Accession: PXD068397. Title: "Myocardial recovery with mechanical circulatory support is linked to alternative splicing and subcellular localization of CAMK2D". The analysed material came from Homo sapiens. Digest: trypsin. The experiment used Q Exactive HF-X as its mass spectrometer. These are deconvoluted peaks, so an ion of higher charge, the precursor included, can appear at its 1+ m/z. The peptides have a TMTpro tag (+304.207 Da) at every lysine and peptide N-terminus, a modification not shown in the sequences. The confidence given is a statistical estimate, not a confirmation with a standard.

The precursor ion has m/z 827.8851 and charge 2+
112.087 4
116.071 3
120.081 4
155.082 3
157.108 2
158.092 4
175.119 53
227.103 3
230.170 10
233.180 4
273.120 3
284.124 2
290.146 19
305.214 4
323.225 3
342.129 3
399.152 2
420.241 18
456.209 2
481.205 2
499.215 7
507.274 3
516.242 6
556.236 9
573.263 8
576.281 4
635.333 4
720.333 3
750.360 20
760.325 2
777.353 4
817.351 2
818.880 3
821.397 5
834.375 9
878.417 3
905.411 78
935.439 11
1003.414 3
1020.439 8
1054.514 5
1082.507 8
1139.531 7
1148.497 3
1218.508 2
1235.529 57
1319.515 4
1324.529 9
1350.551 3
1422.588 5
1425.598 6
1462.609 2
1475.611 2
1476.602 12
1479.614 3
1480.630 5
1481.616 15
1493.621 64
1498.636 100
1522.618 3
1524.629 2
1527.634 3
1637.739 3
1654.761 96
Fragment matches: 175.119 -> y1 +R; 290.146 -> y2 +D; 516.242 -> y4 +PE; 573.263 -> y5 +G; 720.333 -> y6 +F; 777.353 -> y7 +G; 834.375 -> y8 +G; 905.411 -> y9 +A; 1020.439 -> y10 +D; 1148.497 -> y11 +Q; 1235.529 -> y12 +S; 420.241 -> b1 +D; 507.274 -> b2 +S; 635.333 -> b3 +Q; 750.360 -> b4 +D; 821.397 -> b5 +A; 878.417 -> b6 +G; 935.439 -> b7 +G; 1082.507 -> b8 +F; 1139.531 -> b9 +G; 157.108 -> y1-H2O; 158.092 -> y1-NH3; 273.120 -> y2-NH3; 499.215 -> y4-NH3; 556.236 -> y5-NH3; 760.325 -> y7-NH3; 817.351 -> y8-NH3; 1003.414 -> y10-NH3; 1218.508 -> y12-NH3; 1054.514 -> a8; 818.880 -> precursor-H2O^2+; 1654.761 -> precursor; 155.082 -> GP internal; 227.103 -> PE internal; 284.124 -> GPE internal; 342.129 -> PED internal; 399.152 -> GPED internal; 112.087 -> imm(R-NH3); 120.081 -> imm(F); 305.214 -> tag ion
Match: DSQDAGGFGPEDR - 99%
Chemical formula: C62[13C]7H104N18[15N]2O27 | Cleavages seen: 11 of 12 | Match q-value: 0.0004 | Protein: Plectin (PLEC, Q15149) | Position in protein: 1076-1088 | Neutral mass: 1653.756 Da